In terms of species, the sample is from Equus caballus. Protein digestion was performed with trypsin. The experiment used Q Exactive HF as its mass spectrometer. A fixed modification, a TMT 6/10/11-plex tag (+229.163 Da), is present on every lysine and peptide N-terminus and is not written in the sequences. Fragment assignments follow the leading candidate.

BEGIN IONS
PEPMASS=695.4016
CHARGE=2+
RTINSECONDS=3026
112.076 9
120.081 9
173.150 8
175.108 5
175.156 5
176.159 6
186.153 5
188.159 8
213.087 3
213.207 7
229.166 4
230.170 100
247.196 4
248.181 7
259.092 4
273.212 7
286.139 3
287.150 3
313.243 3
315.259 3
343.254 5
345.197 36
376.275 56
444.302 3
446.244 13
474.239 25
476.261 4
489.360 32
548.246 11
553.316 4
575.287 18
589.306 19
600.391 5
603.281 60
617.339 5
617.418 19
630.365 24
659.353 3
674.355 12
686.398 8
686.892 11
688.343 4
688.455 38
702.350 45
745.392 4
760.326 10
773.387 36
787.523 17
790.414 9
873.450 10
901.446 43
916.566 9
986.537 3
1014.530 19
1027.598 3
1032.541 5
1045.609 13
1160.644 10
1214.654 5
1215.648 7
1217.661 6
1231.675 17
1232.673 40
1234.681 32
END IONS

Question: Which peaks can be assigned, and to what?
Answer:
ion	m/z
cleaved tag	230.170
internal-EE	259.092
b1	345.197
y1	376.275
a2	446.244
b2	474.239
y2	489.360
a3	575.287
y3-NH3	600.391
b3	603.281
y3	617.418
a4	674.355
prec-H2O++	686.398
prec-NH3++	686.892
y4	688.455
b4	702.350
a5	745.392
b5	773.387
y5	787.523
a6	873.450
b6	901.446
y6	916.566
a7	986.537
b7	1014.530
y7-H2O	1027.598
y7	1045.609

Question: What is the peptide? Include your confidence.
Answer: DEEVAQLK
Certainty: 99%
Other contenders: none found